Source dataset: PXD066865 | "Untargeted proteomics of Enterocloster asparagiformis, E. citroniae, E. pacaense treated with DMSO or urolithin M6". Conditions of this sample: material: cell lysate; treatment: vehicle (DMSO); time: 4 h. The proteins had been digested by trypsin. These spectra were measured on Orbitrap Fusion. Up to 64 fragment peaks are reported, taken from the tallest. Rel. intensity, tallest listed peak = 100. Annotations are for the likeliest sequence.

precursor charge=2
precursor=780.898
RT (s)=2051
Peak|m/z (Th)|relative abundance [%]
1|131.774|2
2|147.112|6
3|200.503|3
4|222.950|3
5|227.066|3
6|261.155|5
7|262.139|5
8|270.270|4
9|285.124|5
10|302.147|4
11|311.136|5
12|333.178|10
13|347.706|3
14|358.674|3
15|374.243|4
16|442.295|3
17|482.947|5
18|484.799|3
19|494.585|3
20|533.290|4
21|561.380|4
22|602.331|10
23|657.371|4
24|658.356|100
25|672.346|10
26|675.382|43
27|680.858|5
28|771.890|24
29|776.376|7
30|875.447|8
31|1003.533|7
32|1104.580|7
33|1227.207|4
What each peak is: y1 +K = 147.112; y2 +D = 262.139; y3 +A = 333.178; y5 +TV = 533.290; y7 +DQ = 776.376; y8 +V = 875.447; y9 +K = 1003.533; y10 +T = 1104.580; y12++ +QQ = 680.858; y12-NH3++ = 672.346; b3-H2O = 311.136; prec-H2O++ = 771.890
Top hit: EAQQTKVDQTVADK 0.99
PTMs: none
Molecular formula: C64H109N19O26
Cleavages seen: 9 of 13
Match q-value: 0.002
Source protein: Conserved carboxylase domain protein (CLOSTASPAR_05435, C0D837)
Location: 450-463
Taxon: [Clostridium] asparagiforme
Observed mass: 1559.781 Da
Residues the ladder does not order: E1-A2, D8-Q9, T10-V11